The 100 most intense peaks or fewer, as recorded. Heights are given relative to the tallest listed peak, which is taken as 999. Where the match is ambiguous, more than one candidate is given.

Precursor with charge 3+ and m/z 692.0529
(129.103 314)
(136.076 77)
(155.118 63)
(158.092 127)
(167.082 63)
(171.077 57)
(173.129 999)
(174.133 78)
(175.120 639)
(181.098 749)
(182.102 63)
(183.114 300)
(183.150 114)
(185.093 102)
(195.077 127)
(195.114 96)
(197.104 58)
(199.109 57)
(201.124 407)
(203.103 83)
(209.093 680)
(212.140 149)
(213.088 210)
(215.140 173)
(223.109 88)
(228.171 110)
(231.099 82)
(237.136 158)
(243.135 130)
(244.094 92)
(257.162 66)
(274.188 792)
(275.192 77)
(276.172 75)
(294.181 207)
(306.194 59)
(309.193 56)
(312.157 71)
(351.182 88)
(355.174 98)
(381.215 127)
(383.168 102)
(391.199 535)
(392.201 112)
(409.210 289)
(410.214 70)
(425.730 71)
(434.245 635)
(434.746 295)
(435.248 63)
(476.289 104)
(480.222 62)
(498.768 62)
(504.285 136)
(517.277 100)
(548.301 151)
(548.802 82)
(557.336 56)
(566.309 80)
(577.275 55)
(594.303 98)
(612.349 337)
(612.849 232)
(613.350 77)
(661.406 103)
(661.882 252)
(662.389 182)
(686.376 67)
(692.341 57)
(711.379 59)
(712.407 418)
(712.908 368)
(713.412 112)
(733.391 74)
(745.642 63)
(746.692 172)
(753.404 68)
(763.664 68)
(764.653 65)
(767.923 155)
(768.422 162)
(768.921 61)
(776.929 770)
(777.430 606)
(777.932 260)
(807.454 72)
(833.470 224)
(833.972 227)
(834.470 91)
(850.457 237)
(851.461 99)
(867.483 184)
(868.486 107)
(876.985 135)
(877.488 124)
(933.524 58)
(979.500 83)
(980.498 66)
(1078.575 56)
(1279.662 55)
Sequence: [Gln->pyro-Glu]-QPLSIETVKVEPPRGGEVR (very high)
Formula: C91H152N26O29; Calculated monoisotopic mass: 2073.1219 Da; Matched intensity: 83%; Cleavages seen: 13 of 18; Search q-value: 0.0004; Measured neutral mass: 2073.137 Da; Residues the ladder does not order: Q1-P2, P12-R14, G15-E17
Labelled peaks: {"175.120": "y1", "274.188": "y2", "517.277": "y5", "867.483": "y8", "434.245": "y8++", "498.768": "y9++", "548.301": "y10++", "612.349": "y11++", "661.882": "y12++", "712.407": "y13++", "776.929": "y14++", "833.470": "y15++", "876.985": "y16++", "933.524": "y17++", "209.093": "b2", "409.210": "b4", "158.092": "y1-NH3", "257.162": "y2-NH3", "753.404": "y7-NH3", "850.457": "y8-NH3", "425.730": "y8-NH3++", "979.500": "y9-NH3", "1078.575": "y10-NH3", "767.923": "y14-H2O++", "768.422": "y14-NH3++", "391.199": "b4-H2O", "504.285": "b5-H2O", "181.098": "a2", "294.181": "a3", "381.215": "a4", "686.376": "precursor-NH3+++", "173.129": "internal LS-CO", "183.114": "internal LS-H2O", "195.114": "internal PP", "201.124": "internal LS", "203.103": "internal ET-CO", "213.088": "internal ET-H2O", "215.140": "internal IE-CO", "228.171": "internal VK", "231.099": "internal ET", "243.135": "internal IE", "244.094": "internal GGE", "594.303": "internal PPRGGE", "174.133": "internal LS-CO 13C", "182.102": "a2 13C", "275.192": "y2 13C", "392.201": "b4-H2O 13C", "410.214": "b4 13C", "434.746": "y8++ 13C", "435.248": "y8++ 13C2", "548.802": "y10++ 13C", "612.849": "y11++ 13C", "613.350": "y11++ 13C2", "662.389": "y12++ 13C", "712.908": "y13++ 13C", "713.412": "y13++ 13C2", "768.921": "y14-NH3++ 13C", "777.430": "y14++ 13C", "777.932": "y14++ 13C2", "833.972": "y15++ 13C", "834.470": "y15++ 13C2", "851.461": "y8-NH3 13C", "868.486": "y8 13C", "877.488": "y16++ 13C", "980.498": "y9-NH3 13C"}

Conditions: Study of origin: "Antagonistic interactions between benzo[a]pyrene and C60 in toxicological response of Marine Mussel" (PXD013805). Species: Mytilus galloprovincialis. Conditions of this sample: material: digestive gland. Cleavage enzyme: trypsin. Instrument of acquisition: LTQ Orbitrap Velos.